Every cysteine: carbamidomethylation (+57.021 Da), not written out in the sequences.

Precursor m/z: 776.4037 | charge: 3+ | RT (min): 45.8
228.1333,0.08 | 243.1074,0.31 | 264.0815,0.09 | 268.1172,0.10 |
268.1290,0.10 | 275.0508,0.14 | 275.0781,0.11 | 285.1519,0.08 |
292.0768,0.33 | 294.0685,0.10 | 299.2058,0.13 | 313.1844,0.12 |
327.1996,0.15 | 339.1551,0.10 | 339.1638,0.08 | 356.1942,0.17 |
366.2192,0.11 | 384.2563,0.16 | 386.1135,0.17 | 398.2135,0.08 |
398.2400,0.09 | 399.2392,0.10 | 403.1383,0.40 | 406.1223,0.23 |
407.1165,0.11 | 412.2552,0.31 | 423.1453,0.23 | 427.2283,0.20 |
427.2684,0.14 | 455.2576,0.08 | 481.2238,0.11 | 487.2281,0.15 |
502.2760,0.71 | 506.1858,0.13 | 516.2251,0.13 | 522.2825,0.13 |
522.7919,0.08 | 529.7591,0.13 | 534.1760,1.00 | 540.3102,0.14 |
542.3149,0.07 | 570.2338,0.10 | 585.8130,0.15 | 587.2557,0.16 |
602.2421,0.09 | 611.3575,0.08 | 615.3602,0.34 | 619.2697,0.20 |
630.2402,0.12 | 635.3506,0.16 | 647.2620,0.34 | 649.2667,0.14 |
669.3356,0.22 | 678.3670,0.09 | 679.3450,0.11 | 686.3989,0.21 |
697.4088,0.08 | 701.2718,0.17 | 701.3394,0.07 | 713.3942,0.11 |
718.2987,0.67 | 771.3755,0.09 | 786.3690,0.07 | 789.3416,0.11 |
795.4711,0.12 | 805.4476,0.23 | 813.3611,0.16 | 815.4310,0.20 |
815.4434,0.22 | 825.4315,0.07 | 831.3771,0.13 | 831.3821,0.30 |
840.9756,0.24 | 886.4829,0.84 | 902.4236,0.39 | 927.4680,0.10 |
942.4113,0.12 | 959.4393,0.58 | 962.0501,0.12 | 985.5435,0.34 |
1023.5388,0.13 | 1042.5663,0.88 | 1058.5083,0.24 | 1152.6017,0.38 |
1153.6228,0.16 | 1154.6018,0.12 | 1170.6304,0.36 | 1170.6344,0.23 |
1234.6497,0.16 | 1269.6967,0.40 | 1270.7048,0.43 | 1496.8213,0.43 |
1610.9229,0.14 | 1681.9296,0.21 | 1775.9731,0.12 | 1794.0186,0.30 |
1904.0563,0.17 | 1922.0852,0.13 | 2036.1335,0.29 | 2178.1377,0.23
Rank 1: MCNQIAIAGVVQGVAEALHFAK, very strong, 99%
Mods: only the fixed ones; Chemical formula: C102H167N29O29S2; Bond coverage: 17 of 21; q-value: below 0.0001; From protein: 3-hydroxyisobutyrate dehydrogenase (CCNA_01645, A0A0H3C9X7)
Assignments:
502.28	y4
615.36	y5 +L
686.40	y6 +A
815.44	y7 +E
886.48	y8 +A
985.54	y9 +V
1042.57	y10 +G
1170.63	y11 +Q
585.81	y11++
1269.70	y12 +V
635.35	y12++
713.39	y14++ +GV
1496.82	y15 +A
805.45	y16++ +I
840.98	y17++ +A
1794.02	y18 +I
1922.09	y19 +Q
2036.13	y20 +N
292.08	b2 +MC
406.12	b3 +N
534.18	b4 +Q
647.26	b5 +I
718.30	b6 +A
831.38	b7 +I
902.42	b8 +A
959.44	b9 +G
1058.51	b10 +V
1152.60	y11-H2O
1904.06	y19-H2O
2178.14	y21-H2O
630.24	b5-NH3
701.27	b6-NH3
813.36	b7-H2O
942.41	b9-NH3
264.08	a2
506.19	a4
619.27	a5
228.13	VQ internal
243.11	NQ internal
275.08	CN internal
313.18	QIA internal
327.20	VVQ internal
356.19	NQI internal
403.14	CNQ internal
427.23	NQIA internal
516.23	CNQI internal
1270.70	y12 isotope

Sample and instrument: The sample comes from Caulobacter vibrioides NA1000. Sample details: strain: NA1000; material: whole cells. Peptides were produced with trypsin as the protease. Analysis was carried out on timsTOF Pro.